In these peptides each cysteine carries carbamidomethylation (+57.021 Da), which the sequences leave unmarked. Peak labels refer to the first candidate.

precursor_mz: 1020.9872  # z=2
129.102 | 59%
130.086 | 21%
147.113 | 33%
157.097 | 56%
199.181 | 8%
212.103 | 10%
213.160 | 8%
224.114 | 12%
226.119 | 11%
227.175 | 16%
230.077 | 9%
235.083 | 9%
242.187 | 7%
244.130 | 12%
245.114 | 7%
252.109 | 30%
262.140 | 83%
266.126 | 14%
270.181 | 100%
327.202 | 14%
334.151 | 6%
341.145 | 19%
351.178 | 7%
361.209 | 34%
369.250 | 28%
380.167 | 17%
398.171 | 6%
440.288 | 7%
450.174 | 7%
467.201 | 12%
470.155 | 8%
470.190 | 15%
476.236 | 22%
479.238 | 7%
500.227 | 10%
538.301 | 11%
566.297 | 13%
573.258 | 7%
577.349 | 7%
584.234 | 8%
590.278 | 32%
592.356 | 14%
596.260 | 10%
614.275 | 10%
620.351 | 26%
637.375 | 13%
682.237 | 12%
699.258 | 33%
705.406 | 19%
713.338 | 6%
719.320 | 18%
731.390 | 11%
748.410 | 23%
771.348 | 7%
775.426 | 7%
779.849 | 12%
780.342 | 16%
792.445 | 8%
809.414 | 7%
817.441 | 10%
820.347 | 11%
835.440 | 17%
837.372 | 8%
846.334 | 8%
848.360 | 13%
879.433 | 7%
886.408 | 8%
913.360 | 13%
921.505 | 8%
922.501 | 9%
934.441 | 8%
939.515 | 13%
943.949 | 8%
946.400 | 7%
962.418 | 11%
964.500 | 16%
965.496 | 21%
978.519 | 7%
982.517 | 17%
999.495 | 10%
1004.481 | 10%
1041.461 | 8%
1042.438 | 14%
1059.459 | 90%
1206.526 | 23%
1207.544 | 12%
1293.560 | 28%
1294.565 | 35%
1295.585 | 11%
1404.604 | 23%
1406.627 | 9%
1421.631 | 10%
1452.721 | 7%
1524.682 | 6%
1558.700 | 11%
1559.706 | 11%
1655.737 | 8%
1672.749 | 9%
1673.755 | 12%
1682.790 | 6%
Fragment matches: a1 129.102, y1-NH3 130.086, y1 147.113, b1 157.097, int. PN 212.103, int. LV 213.160, int. NH-CO 224.114, int. ND 230.077, a2 242.187, y2-H2O 244.130, y2-NH3 245.114, int. NH 252.109, y2 262.140, int. HQ 266.126, b2 270.181, int. LVN 327.202, int. PNE 341.145, int. VNH 351.178, y3 361.209, b3 369.250, int. NHQ 380.167, int. NHQS 467.201, int. PNEE 470.190, y4 476.236, int. VNHQ 479.238, int. HQSF 500.227, int. PNEEN 584.234, y5 590.278, a5 592.356, b5 620.351, int. PNEEND 699.258, y6 719.320, b6-NH3 731.390, b6 748.410, y13^2+ 779.849, b7 835.440, y7 848.360, b8-H2O 964.500, b8 982.517, y9-NH3 1042.438, y9 1059.459, y10 1206.526, y11 1293.560, y11 isotope 1294.565, y12-NH3 1404.604, y12 1421.631
Candidate sequences:
1) (+43.01)-ILVNHQSFPNEENDVDK (almost certain)
Calculated monoisotopic mass: 2039.9548 Da
Mass error: +2.4 ppm
Intensity explained: 68%
Protein match: Ras-related protein Rab-32 (RAB32, Q13637)
Observed mass: 2039.960 Da
Residues whose order the peaks leave open: P9-N10

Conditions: Derived from Homo sapiens. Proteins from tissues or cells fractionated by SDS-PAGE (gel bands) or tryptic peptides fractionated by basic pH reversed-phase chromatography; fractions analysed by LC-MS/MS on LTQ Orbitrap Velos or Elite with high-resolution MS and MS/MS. Digestion: trypsin. The data were collected using HCD fragmentation.